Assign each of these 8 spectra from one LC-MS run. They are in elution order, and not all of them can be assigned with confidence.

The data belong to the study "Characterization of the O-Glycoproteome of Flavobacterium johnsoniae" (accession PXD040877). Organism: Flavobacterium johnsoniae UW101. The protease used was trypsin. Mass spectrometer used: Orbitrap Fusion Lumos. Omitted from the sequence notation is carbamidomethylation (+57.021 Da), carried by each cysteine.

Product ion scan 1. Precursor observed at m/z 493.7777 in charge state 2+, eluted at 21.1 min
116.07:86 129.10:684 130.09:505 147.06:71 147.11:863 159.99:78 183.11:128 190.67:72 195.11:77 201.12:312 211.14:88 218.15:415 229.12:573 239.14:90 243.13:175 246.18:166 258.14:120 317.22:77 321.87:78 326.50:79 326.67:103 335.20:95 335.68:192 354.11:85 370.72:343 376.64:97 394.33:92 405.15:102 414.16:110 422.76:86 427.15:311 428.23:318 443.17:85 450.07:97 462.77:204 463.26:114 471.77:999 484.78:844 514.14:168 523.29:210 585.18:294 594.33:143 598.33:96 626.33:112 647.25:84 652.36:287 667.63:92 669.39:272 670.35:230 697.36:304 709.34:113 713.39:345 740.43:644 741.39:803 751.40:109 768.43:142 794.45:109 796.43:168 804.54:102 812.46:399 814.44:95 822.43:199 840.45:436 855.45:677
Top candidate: no peptide assigned

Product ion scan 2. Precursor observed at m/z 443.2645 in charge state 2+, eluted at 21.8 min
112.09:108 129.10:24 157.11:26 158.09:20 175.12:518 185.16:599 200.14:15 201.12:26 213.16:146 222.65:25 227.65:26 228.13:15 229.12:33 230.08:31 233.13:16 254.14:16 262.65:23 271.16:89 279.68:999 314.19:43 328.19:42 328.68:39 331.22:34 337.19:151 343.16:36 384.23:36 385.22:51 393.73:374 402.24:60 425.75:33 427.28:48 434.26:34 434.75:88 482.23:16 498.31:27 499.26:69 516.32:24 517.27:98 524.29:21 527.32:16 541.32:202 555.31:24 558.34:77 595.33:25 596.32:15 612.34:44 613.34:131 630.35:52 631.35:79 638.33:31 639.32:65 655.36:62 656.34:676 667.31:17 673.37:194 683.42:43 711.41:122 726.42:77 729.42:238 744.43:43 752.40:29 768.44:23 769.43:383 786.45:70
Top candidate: VLDNLRR
Estimated confidence: 65%
Ions assigned:
m/z 112.09: Imm-R-NH3
m/z 157.11: y1-H2O
m/z 158.09: y1-NH3
m/z 175.12: y1
m/z 185.16: a2
m/z 200.14: NL-CO internal
m/z 201.12: LD-CO internal
m/z 213.16: b2
m/z 228.13: NL internal
m/z 229.12: LD internal
m/z 230.08: DN internal
m/z 271.16: y4-NH3^2
m/z 279.68: y4^2
m/z 314.19: y2-NH3
m/z 328.19: b3
m/z 328.68: y5-NH3^2
m/z 331.22: y2
m/z 337.19: y5^2
m/z 343.16: LDN internal
m/z 384.23: NLR internal
m/z 385.22: y6-NH3^2
m/z 393.73: y6^2
m/z 427.28: y3-NH3
m/z 434.26: parent-H2O^2
m/z 434.75: parent-NH3^2
m/z 499.26: DNLR internal
m/z 527.32: a5
m/z 541.32: y4-NH3
m/z 555.31: b5
m/z 558.34: y4
m/z 655.36: y5-H2O
m/z 656.34: y5-NH3
m/z 673.37: y5
m/z 683.42: a6
m/z 711.41: b6
m/z 768.44: y6-H2O
m/z 769.43: y6-NH3
m/z 786.45: y6

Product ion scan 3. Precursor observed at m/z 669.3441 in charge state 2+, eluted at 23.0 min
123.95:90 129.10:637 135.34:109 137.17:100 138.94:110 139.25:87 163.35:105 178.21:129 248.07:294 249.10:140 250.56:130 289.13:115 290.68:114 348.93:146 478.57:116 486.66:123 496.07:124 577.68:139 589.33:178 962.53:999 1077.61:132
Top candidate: SCKPYISGIQGK
Estimated confidence: 90%
Calculated mass: 1336.6809 Da
Share of listed intensity explained: 51%
Bonds covered: 3 of 11
Order not shown by the fragments: S1-C2, P4-I6, S7-K12
Ions assigned:
m/z 129.10: y1-H2O
m/z 248.07: b2
m/z 589.33: y6
m/z 962.53: y9

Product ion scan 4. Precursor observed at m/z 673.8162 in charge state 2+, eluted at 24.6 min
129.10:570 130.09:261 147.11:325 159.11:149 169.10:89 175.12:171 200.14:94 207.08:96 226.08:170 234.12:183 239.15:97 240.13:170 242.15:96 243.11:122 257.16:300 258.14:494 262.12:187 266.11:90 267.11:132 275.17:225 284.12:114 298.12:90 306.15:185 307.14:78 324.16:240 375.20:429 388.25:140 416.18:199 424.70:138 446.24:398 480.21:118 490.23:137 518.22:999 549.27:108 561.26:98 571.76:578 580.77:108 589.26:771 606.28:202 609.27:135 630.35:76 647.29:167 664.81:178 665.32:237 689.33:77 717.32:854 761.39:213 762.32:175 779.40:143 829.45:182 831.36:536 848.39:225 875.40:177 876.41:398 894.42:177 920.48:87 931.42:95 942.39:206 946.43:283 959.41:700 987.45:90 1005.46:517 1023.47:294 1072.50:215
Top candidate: not identified

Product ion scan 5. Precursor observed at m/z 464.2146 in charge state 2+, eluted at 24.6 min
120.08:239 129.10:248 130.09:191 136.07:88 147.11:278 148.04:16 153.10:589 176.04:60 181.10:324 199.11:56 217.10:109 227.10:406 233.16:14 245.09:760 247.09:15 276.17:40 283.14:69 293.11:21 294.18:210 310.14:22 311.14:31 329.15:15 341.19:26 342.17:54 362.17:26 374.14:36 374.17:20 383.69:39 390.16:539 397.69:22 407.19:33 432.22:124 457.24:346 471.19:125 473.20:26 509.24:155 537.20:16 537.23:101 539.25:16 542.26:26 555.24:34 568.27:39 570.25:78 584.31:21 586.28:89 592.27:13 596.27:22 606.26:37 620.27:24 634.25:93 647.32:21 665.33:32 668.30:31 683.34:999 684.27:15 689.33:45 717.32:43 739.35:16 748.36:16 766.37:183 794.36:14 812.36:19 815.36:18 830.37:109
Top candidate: PM[Oxidation]PEYFK
Estimated confidence: 90%
Calculated mass: 926.4208 Da
Share of listed intensity explained: 82%
Bonds covered: 6 of 6
Order not shown by the fragments: none
Ions assigned:
m/z 120.08: Imm-F
m/z 129.10: y1-H2O
m/z 130.09: y1-NH3
m/z 136.07: Imm-Y
m/z 147.11: y1
m/z 181.10: b2-CH4SO
m/z 199.11: PE-CO internal
m/z 217.10: a2
m/z 227.10: PE internal
m/z 245.09: b2
m/z 276.17: y2-H2O
m/z 283.14: YF-CO internal
m/z 293.11: EY internal
m/z 294.18: y2
m/z 311.14: YF internal
m/z 342.17: y5^2
m/z 374.14: M[Oxidation]PE internal
m/z 390.16: PEY internal
m/z 407.19: b4-CH4SO
m/z 432.22: parent-CH4SO^2
m/z 457.24: y3
m/z 471.19: b4
m/z 537.20: M[Oxidation]PEY internal
m/z 537.23: PEYF internal
m/z 568.27: y4-H2O
m/z 570.25: b5-CH4SO
m/z 586.28: y4
m/z 606.26: a5
m/z 634.25: b5
m/z 665.33: y5-H2O
m/z 683.34: y5
m/z 717.32: b6-CH4SO
m/z 766.37: y6-CH4SO
m/z 812.36: y6-H2O
m/z 830.37: y6

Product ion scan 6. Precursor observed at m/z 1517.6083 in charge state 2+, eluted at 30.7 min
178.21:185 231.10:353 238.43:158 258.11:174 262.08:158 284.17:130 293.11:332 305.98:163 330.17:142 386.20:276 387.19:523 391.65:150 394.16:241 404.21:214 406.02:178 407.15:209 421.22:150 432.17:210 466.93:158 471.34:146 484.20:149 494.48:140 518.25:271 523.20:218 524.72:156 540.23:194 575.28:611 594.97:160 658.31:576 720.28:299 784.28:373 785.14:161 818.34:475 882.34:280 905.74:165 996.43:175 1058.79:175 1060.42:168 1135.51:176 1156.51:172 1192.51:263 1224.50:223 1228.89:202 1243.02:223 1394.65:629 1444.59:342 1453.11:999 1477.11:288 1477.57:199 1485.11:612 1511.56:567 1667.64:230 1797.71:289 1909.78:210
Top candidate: no peptide assigned

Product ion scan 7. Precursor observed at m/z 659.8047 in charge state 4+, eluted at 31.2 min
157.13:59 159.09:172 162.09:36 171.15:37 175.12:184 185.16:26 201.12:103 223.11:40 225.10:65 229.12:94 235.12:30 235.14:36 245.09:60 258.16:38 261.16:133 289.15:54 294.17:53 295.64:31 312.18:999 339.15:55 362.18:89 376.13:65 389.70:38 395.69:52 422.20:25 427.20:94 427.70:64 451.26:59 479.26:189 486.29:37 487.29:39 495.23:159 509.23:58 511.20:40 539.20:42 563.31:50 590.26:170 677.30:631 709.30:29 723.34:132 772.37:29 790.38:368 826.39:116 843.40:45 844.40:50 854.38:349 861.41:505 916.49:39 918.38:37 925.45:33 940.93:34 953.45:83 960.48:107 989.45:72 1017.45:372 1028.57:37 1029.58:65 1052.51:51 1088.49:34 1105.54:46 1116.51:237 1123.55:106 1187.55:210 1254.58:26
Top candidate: not identified
A peptide near this m/z would explain some peaks: VEIHPM[Oxidation]MYVALSYDHR, charge 3, m/z 659.65; its peaks: y1 175.12, b2 229.12, y2 312.18, y3 427.20, b4 479.26, y4 590.26, y5 677.30, b6 723.34, y6 790.38, y9 1123.55

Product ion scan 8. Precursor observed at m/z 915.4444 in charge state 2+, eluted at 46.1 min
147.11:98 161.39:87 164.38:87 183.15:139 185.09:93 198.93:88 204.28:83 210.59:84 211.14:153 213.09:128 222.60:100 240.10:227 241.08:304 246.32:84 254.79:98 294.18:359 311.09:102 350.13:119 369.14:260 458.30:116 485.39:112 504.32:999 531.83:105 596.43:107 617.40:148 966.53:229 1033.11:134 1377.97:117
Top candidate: EEQQTTFSFDLPLFK
Estimated confidence: 90%
Calculated mass: 1828.8883 Da
Share of listed intensity explained: 59%
Bonds covered: 5 of 14
Order not shown by the fragments: E1-F7, S8-D10, P12-L13
Ions assigned:
m/z 147.11: y1
m/z 183.15: LP-CO internal
m/z 211.14: LP internal
m/z 241.08: b2-H2O
m/z 294.18: y2
m/z 350.13: SFD internal
m/z 369.14: b3-H2O
m/z 504.32: y4
m/z 617.40: y5
m/z 966.53: y8